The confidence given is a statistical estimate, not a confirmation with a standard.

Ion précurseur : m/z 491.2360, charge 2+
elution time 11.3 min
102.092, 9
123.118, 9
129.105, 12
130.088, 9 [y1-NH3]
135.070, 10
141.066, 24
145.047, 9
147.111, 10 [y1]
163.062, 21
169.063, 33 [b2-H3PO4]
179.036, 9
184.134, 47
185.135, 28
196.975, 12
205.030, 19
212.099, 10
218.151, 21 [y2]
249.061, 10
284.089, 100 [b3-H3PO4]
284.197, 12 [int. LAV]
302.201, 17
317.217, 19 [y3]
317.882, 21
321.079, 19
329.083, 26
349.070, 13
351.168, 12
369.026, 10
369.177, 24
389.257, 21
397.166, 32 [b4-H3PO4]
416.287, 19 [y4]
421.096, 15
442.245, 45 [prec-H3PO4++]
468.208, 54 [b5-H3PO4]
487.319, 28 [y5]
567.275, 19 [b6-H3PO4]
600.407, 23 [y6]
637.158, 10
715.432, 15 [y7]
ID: [Acetyl]-S[Phospho]GDLAVVAK (almost certain, 99%)
Mods: acetylation on the N-terminus and phosphorylation on S1
Chemical formula: C39H69N10O17P
Theoretical neutral mass: 980.4580 Da
Mass error: -0.5 ppm
Precursor neutral mass: 980.457 Da

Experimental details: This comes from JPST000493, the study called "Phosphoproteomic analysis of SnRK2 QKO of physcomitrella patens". The sample: organism: Physcomitrella patens. Digestion was done with trypsin. Source instrument: TripleTOF 5600.